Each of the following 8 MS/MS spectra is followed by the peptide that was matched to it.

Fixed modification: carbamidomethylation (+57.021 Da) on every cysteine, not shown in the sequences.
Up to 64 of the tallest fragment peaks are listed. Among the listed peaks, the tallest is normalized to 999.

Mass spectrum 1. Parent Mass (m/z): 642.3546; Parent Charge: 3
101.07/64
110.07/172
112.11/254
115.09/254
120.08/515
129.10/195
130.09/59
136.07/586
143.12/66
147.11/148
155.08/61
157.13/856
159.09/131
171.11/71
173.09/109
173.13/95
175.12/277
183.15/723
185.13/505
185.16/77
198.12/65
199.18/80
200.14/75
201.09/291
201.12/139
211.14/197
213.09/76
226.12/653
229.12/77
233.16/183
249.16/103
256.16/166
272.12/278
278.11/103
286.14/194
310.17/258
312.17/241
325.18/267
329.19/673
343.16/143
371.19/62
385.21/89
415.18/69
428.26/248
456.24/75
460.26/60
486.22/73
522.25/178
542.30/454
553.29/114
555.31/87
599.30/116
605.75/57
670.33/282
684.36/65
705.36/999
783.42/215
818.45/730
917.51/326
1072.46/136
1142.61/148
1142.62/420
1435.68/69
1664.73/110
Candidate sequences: {"AIAEAVDIPQVLYNVPGR": "99%"}
Calculated monoisotopic mass: 1924.0418 Da | Share of listed intensity explained: 73%
Labelled peaks:
101.07/64 Imm-Q
110.07/172 none
112.11/254 none
115.09/254 none
120.08/515 none
129.10/195 none
130.09/59 none
136.07/586 Imm-Y
143.12/66 AV-CO internal
147.11/148 none
155.08/61 PG internal
157.13/856 a(2)
159.09/131 none
171.11/71 AV internal
173.09/109 AE-CO internal
173.13/95 none
175.12/277 y(1)
183.15/723 IP-CO internal
185.13/505 b(2)
185.16/77 none
198.12/65 PQ-CO internal
199.18/80 none
200.14/75 none
201.09/291 AE internal
201.12/139 DI-CO internal
211.14/197 IP internal
213.09/76 none
226.12/653 PQ internal
229.12/77 DI internal
233.16/183 none
249.16/103 none
256.16/166 b(3)
272.12/278 AEA internal
278.11/103 YN internal
286.14/194 AVD internal
310.17/258 none
312.17/241 y(3)-NH3
325.18/267 PQV internal
329.19/673 y(3)
343.16/143 none
371.19/62 AEAV internal
385.21/89 b(4)
415.18/69 EAVD internal
428.26/248 y(4)
456.24/75 b(5)
460.26/60 none
486.22/73 none
522.25/178 none
542.30/454 y(5)
553.29/114 none
555.31/87 b(6)
599.30/116 none
605.75/57 none
670.33/282 b(7)
684.36/65 none
705.36/999 y(6)
783.42/215 b(8)
818.45/730 y(7)
917.51/326 y(8)
1072.46/136 none
1142.61/148 none
1142.62/420 y(10)
1435.68/69 none
1664.73/110 none

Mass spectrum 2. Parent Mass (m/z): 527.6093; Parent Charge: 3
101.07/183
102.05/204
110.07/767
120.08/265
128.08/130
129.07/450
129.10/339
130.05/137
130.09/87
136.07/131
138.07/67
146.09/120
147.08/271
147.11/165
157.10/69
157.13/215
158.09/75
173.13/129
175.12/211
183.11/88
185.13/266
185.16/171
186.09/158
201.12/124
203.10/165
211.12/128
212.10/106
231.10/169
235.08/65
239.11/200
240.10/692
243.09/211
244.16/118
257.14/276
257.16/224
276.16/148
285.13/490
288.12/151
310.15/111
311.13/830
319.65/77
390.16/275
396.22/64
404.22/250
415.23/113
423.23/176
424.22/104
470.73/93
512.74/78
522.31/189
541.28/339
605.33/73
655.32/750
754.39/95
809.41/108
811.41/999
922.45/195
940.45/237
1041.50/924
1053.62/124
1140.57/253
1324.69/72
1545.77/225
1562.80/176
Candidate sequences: {"QQALVTEGVNHQTR": "99%"}
Calculated monoisotopic mass: 1579.8067 Da | Share of listed intensity explained: 67%
Labelled peaks:
101.07/183 a(1)
102.05/204 Imm-E
110.07/767 Imm-H
120.08/265 none
128.08/130 none
129.07/450 none
129.10/339 GV-CO internal
130.05/137 none
130.09/87 none
136.07/131 none
138.07/67 none
146.09/120 none
147.08/271 none
147.11/165 none
157.10/69 GV internal
157.13/215 AL-CO internal
158.09/75 y(1)-NH3
173.13/129 VT-CO internal
175.12/211 y(1)
183.11/88 VT-H2O internal
185.13/266 AL internal
185.16/171 none
186.09/158 none
201.12/124 VT internal
203.10/165 TE-CO internal
211.12/128 none
212.10/106 none
231.10/169 TE internal
235.08/65 none
239.11/200 b(2)-H2O
240.10/692 b(2)-NH3
243.09/211 none
244.16/118 none
257.14/276 none
257.16/224 none
276.16/148 y(2)
285.13/490 none
288.12/151 TEG internal
310.15/111 b(3)-H2O
311.13/830 b(3)-NH3
319.65/77 y(5)-NH3++
390.16/275 none
396.22/64 none
404.22/250 y(3)
415.23/113 none
423.23/176 b(4)-H2O
424.22/104 none
470.73/93 y(8)++
512.74/78 y(9)-NH3++
522.31/189 b(5)-H2O
541.28/339 y(4)
605.33/73 none
655.32/750 y(5)
754.39/95 y(6)
809.41/108 b(8)-H2O
811.41/999 y(7)
922.45/195 y(8)-H2O
940.45/237 y(8)
1041.50/924 y(9)
1053.62/124 none
1140.57/253 y(10)
1324.69/72 y(12)
1545.77/225 none
1562.80/176 none

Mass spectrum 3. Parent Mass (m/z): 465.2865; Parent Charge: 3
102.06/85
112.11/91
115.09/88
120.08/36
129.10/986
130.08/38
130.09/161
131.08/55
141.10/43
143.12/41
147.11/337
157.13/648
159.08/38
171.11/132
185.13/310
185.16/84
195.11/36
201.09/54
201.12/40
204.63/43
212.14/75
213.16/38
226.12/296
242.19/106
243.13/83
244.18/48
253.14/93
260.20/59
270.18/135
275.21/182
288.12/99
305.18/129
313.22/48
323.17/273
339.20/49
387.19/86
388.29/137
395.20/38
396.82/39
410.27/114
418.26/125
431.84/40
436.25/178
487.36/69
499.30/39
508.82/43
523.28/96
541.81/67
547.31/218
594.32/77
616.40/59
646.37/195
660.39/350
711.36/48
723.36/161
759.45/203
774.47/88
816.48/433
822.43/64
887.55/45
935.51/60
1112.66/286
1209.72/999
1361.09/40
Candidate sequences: {"LAPPQISAEVLKK": "99%"}
Calculated monoisotopic mass: 1392.8341 Da | Share of listed intensity explained: 56%
Labelled peaks:
102.06/85 Imm-E
112.11/91 none
115.09/88 none
120.08/36 none
129.10/986 y(1)-H2O
130.08/38 none
130.09/161 y(1)-NH3
131.08/55 none
141.10/43 none
143.12/41 none
147.11/337 y(1)
157.13/648 a(2)
159.08/38 none
171.11/132 none
185.13/310 b(2)
185.16/84 none
195.11/36 none
201.09/54 none
201.12/40 none
204.63/43 none
212.14/75 none
213.16/38 none
226.12/296 none
242.19/106 none
243.13/83 none
244.18/48 y(4)++
253.14/93 none
260.20/59 none
270.18/135 none
275.21/182 y(2)
288.12/99 SAE internal
305.18/129 none
313.22/48 none
323.17/273 PPQ internal
339.20/49 PQI internal
387.19/86 SAEV internal
388.29/137 y(3)
395.20/38 none
396.82/39 none
410.27/114 none
418.26/125 none
431.84/40 none
436.25/178 PPQI internal
487.36/69 y(4)
499.30/39 none
508.82/43 none
523.28/96 PPQIS internal
541.81/67 none
547.31/218 none
594.32/77 PPQISA internal
616.40/59 y(5)
646.37/195 none
660.39/350 none
711.36/48 none
723.36/161 none
759.45/203 none
774.47/88 y(7)
816.48/433 none
822.43/64 none
887.55/45 y(8)
935.51/60 none
1112.66/286 y(10)
1209.72/999 y(11)
1361.09/40 none

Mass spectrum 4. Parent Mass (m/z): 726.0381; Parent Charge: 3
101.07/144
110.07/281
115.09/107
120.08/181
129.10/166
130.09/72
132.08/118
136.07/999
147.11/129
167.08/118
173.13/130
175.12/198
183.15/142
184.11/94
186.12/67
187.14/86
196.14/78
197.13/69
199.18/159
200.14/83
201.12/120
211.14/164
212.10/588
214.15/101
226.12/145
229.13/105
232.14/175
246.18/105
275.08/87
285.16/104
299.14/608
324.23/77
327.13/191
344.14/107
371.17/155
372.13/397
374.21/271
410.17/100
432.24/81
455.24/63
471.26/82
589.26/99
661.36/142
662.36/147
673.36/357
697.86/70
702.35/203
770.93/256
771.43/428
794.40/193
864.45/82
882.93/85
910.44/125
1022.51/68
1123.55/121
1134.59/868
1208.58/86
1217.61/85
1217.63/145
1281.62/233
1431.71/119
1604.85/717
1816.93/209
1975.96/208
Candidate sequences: {"ISPNCPLIM(ox)PQHVALDQAR": "99%"}
Calculated monoisotopic mass: 2175.0929 Da | Share of listed intensity explained: 38%
Labelled peaks:
101.07/144 Imm-Q
110.07/281 Imm-H
115.09/107 none
120.08/181 none
129.10/166 none
130.09/72 none
132.08/118 none
136.07/999 none
147.11/129 none
167.08/118 none
173.13/130 a(2)
175.12/198 y(1)
183.15/142 none
184.11/94 none
186.12/67 none
187.14/86 none
196.14/78 none
197.13/69 none
199.18/159 none
200.14/83 none
201.12/120 b(2)
211.14/164 none
212.10/588 none
214.15/101 none
226.12/145 none
229.13/105 y(2)-NH3
232.14/175 none
246.18/105 none
275.08/87 none
285.16/104 none
299.14/608 none
324.23/77 PLI internal
327.13/191 none
344.14/107 none
371.17/155 CPL internal
372.13/397 PNC internal
374.21/271 y(3)
410.17/100 none
432.24/81 none
455.24/63 y(8)++
471.26/82 PLIM(ox) internal
589.26/99 none
661.36/142 none
662.36/147 none
673.36/357 y(6)
697.86/70 y(12)++
702.35/203 none
770.93/256 none
771.43/428 none
794.40/193 none
864.45/82 none
882.93/85 y(15)++
910.44/125 none
1022.51/68 none
1123.55/121 none
1134.59/868 y(10)
1208.58/86 none
1217.61/85 none
1217.63/145 y(11)-CH4SO
1281.62/233 y(11)
1431.71/119 none
1604.85/717 y(14)
1816.93/209 none
1975.96/208 y(17)

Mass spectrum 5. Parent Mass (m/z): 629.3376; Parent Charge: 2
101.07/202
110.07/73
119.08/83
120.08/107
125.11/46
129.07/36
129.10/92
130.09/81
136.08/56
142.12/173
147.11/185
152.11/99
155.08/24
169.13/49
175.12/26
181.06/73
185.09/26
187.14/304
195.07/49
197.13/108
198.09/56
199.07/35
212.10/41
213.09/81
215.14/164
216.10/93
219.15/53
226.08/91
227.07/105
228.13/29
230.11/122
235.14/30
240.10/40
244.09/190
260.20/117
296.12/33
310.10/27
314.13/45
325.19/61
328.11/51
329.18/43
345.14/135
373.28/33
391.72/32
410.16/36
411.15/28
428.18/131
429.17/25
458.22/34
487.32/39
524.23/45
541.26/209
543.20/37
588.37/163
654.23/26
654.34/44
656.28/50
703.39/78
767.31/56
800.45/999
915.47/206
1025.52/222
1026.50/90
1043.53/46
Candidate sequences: {"LTQDPDTNIIK": "99%"}
Calculated monoisotopic mass: 1256.6612 Da | Share of listed intensity explained: 74%
Labelled peaks:
101.07/202 Imm-Q
110.07/73 none
119.08/83 none
120.08/107 none
125.11/46 none
129.07/36 none
129.10/92 y(1)-H2O
130.09/81 y(1)-NH3
136.08/56 none
142.12/173 none
147.11/185 y(1)
152.11/99 none
155.08/24 none
169.13/49 none
175.12/26 none
181.06/73 none
185.09/26 DP-CO internal
187.14/304 a(2)
195.07/49 none
197.13/108 b(2)-H2O
198.09/56 TN-H2O internal
199.07/35 none
212.10/41 TQ-H2O internal
213.09/81 DP internal
215.14/164 b(2)
216.10/93 TN internal
219.15/53 none
226.08/91 none
227.07/105 none
228.13/29 NI internal
230.11/122 TQ internal
235.14/30 none
240.10/40 none
244.09/190 QD internal
260.20/117 y(2)
296.12/33 PDT-H2O internal
310.10/27 none
314.13/45 PDT internal
325.19/61 b(3)-H2O
328.11/51 DPD internal
329.18/43 TNI internal
345.14/135 TQD internal
373.28/33 y(3)
391.72/32 y(7)-H2O++
410.16/36 none
411.15/28 none
428.18/131 PDTN internal
429.17/25 none
458.22/34 b(4)
487.32/39 y(4)
524.23/45 none
541.26/209 PDTNI internal
543.20/37 none
588.37/163 y(5)
654.23/26 none
654.34/44 PDTNII internal
656.28/50 none
703.39/78 y(6)
767.31/56 none
800.45/999 y(7)
915.47/206 y(8)
1025.52/222 y(9)-H2O
1026.50/90 y(9)-NH3
1043.53/46 y(9)

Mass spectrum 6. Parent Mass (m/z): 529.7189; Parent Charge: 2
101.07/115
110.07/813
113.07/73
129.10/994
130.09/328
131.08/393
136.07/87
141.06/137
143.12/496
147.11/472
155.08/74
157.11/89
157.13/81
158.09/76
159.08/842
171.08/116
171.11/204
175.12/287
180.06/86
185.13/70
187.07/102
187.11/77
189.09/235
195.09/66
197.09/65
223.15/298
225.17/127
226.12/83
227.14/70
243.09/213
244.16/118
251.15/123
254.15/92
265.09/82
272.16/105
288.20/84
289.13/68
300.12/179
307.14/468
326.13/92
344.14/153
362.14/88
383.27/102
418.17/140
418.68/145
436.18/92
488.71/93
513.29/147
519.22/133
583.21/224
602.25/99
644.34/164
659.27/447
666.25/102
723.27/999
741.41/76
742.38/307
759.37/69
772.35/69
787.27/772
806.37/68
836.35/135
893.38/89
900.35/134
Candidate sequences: {"TGLGM(ox)M(ox)ECK": "99%"}
Calculated monoisotopic mass: 1057.4242 Da | Share of listed intensity explained: 50%
Labelled peaks:
101.07/115 none
110.07/813 none
113.07/73 none
129.10/994 y(1)-H2O
130.09/328 y(1)-NH3
131.08/393 a(2)
136.07/87 none
141.06/137 b(2)-H2O
143.12/496 none
147.11/472 y(1)
155.08/74 none
157.11/89 none
157.13/81 none
158.09/76 none
159.08/842 b(2)
171.08/116 none
171.11/204 none
175.12/287 none
180.06/86 none
185.13/70 none
187.07/102 none
187.11/77 none
189.09/235 none
195.09/66 none
197.09/65 none
223.15/298 none
225.17/127 none
226.12/83 none
227.14/70 none
243.09/213 none
244.16/118 a(3)
251.15/123 none
254.15/92 b(3)-H2O
265.09/82 none
272.16/105 b(3)
288.20/84 none
289.13/68 y(2)-H2O
300.12/179 none
307.14/468 y(2)
326.13/92 none
344.14/153 none
362.14/88 none
383.27/102 none
418.17/140 y(3)-H2O
418.68/145 none
436.18/92 y(3)
488.71/93 none
513.29/147 none
519.22/133 y(4)-CH4SO
583.21/224 y(4)
602.25/99 none
644.34/164 none
659.27/447 none
666.25/102 y(5)-CH4SO
723.27/999 y(6)-CH4SO
741.41/76 none
742.38/307 none
759.37/69 none
772.35/69 none
787.27/772 y(6)
806.37/68 none
836.35/135 none
893.38/89 y(8)-CH4SO
900.35/134 y(7)

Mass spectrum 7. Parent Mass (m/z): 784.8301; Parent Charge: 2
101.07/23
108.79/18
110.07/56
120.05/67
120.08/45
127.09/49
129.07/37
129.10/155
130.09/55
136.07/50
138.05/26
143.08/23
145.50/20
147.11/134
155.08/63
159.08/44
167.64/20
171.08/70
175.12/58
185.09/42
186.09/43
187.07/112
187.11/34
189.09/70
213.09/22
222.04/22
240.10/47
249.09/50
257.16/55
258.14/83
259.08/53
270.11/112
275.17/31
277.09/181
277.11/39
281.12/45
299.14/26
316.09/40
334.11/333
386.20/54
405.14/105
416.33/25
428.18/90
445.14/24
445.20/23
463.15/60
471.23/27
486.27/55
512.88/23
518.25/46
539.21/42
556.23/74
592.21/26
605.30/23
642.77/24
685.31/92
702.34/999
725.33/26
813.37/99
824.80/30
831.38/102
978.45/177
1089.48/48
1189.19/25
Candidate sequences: {"DAM(ox)EQFEPSNEQK": "99%"}
Calculated monoisotopic mass: 1567.6461 Da | Share of listed intensity explained: 75%
Labelled peaks:
101.07/23 Imm-Q
108.79/18 none
110.07/56 none
120.05/67 none
120.08/45 Imm-F
127.09/49 none
129.07/37 none
129.10/155 y(1)-H2O
130.09/55 y(1)-NH3
136.07/50 none
138.05/26 none
143.08/23 none
145.50/20 none
147.11/134 y(1)
155.08/63 none
159.08/44 a(2)
167.64/20 none
171.08/70 none
175.12/58 none
185.09/42 PS internal
186.09/43 none
187.07/112 b(2)
187.11/34 none
189.09/70 none
213.09/22 none
222.04/22 none
240.10/47 none
249.09/50 M(ox)E-CO internal
257.16/55 y(2)-H2O
258.14/83 y(2)-NH3
259.08/53 M(ox)E-H2O internal
270.11/112 b(3)-CH4SO
275.17/31 y(2)
277.09/181 M(ox)E internal
277.11/39 none
281.12/45 PSN-H2O internal
299.14/26 PSN internal
316.09/40 b(3)-H2O
334.11/333 b(3)
386.20/54 y(3)-H2O
405.14/105 M(ox)EQ internal
416.33/25 none
428.18/90 EPSN internal
445.14/24 b(4)-H2O
445.20/23 none
463.15/60 b(4)
471.23/27 none
486.27/55 none
512.88/23 none
518.25/46 y(4)
539.21/42 none
556.23/74 PSNEQ internal
592.21/26 none
605.30/23 none
642.77/24 none
685.31/92 y(6)-NH3
702.34/999 y(6)
725.33/26 none
813.37/99 y(7)-H2O
824.80/30 none
831.38/102 y(7)
978.45/177 y(8)
1089.48/48 y(9)-NH3
1189.19/25 none

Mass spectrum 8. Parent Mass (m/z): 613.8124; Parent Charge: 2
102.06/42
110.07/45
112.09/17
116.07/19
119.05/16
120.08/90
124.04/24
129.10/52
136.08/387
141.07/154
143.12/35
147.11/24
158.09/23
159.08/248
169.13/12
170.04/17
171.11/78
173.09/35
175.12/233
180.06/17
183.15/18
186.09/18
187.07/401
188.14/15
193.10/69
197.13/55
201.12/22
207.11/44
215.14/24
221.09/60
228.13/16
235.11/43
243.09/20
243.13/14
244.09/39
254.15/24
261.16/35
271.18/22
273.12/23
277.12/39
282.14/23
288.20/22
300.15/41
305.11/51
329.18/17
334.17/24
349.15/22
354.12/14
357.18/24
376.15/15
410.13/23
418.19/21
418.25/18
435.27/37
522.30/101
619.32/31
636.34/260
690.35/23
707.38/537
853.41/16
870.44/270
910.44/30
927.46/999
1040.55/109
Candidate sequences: {"GEIGYANSFIR": "99%"}
Calculated monoisotopic mass: 1225.6091 Da | Share of listed intensity explained: 85%
Labelled peaks:
102.06/42 Imm-E
110.07/45 none
112.09/17 Imm-R-NH3
116.07/19 none
119.05/16 none
120.08/90 Imm-F
124.04/24 none
129.10/52 none
136.08/387 Imm-Y
141.07/154 none
143.12/35 IG-CO internal
147.11/24 none
158.09/23 y(1)-NH3
159.08/248 a(2)
169.13/12 none
170.04/17 none
171.11/78 IG internal
173.09/35 none
175.12/233 y(1)
180.06/17 none
183.15/18 none
186.09/18 AN internal
187.07/401 b(2)
188.14/15 none
193.10/69 GY-CO internal
197.13/55 none
201.12/22 none
207.11/44 YA-CO internal
215.14/24 EI-CO internal
221.09/60 GY internal
228.13/16 none
235.11/43 YA internal
243.09/20 none
243.13/14 EI internal
244.09/39 none
254.15/24 none
261.16/35 FI internal
271.18/22 y(2)-NH3
273.12/23 ANS internal
277.12/39 none
282.14/23 b(3)-H2O
288.20/22 y(2)
300.15/41 b(3)
305.11/51 none
329.18/17 a(4)
334.17/24 IGY internal
349.15/22 YAN internal
354.12/14 none
357.18/24 b(4)
376.15/15 none
410.13/23 none
418.19/21 none
418.25/18 y(3)-NH3
435.27/37 y(3)
522.30/101 y(4)
619.32/31 y(5)-NH3
636.34/260 y(5)
690.35/23 y(6)-NH3
707.38/537 y(6)
853.41/16 y(7)-NH3
870.44/270 y(7)
910.44/30 y(8)-NH3
927.46/999 y(8)
1040.55/109 y(9)

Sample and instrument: Peptides were generated by digestion with trypsin. Acquisition was done on Q Exactive. Note that fragments of known charge are reported as if singly charged.